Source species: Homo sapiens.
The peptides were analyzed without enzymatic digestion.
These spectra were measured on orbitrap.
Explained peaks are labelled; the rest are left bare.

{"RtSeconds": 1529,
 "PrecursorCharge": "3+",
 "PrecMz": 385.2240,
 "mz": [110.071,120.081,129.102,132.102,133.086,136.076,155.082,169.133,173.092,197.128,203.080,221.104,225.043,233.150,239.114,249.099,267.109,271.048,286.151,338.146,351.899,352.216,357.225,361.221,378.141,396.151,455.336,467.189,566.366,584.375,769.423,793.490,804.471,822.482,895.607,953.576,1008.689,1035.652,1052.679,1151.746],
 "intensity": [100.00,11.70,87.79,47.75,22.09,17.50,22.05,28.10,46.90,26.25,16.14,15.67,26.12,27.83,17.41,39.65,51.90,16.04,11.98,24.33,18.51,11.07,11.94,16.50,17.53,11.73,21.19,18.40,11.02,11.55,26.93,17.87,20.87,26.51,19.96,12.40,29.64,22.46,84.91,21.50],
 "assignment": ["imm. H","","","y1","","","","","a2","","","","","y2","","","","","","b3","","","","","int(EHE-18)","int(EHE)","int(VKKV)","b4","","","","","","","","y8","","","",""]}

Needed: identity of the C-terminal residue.
It is leucine or isoleucine (L/I).

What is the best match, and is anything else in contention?
AEHEVKKVTL 99%